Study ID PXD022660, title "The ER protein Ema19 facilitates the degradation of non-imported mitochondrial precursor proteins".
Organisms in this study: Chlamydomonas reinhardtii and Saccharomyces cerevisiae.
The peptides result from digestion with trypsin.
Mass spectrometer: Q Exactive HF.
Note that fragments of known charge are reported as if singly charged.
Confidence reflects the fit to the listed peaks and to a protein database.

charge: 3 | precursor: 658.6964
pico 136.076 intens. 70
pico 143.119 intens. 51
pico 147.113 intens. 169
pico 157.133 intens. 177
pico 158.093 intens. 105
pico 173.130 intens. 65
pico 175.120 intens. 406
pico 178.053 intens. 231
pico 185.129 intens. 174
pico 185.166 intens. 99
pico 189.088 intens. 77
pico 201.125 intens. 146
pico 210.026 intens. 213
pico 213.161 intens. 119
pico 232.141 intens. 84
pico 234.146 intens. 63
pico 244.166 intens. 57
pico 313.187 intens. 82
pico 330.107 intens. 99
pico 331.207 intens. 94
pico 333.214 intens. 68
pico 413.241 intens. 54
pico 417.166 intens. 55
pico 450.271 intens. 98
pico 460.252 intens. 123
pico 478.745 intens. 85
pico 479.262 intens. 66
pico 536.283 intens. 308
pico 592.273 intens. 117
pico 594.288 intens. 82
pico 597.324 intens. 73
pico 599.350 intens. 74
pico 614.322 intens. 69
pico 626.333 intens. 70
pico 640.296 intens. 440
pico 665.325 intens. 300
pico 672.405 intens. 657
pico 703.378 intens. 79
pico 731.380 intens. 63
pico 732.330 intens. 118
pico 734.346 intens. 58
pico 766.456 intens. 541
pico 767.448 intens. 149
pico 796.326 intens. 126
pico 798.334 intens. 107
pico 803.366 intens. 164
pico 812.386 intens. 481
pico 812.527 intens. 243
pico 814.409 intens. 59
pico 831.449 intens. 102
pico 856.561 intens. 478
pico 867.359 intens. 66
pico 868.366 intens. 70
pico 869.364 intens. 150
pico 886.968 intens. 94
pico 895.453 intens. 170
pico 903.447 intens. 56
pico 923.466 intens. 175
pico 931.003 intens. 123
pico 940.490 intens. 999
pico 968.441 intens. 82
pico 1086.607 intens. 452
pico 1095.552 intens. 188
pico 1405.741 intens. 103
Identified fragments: {"y1": 147.113, "y2": 234.146, "y3": 333.214, "y7": 766.456, "y12^2": 626.333, "y14": 1405.741, "y14^2": 703.378, "y17^2": 831.449, "y18^3": 597.324, "y19^2": 931.003, "b2": 185.129, "b3": 313.187, "b12": 1095.552, "y18-NH3^2": 886.968, "a2": 157.133}
Best match: IAQGAKPGEGGELPAHKVSK, 99%
Mods: none
Elemental formula: C86H144N26O27
Monoisotopic mass: 1973.0694 Da
Precursor error: -1.0 ppm
Intensity explained: 19%
Bond coverage: 10 of 19
From protein: Glutamate synthase [NADH] (GLT1, Q12680)
Residues: 1015-1034
Taxon: Saccharomyces cerevisiae
Observed mass: 1973.067 Da
Residues whose order the peaks leave open: G4-K6, P7-G8, E9-E12, P14-K17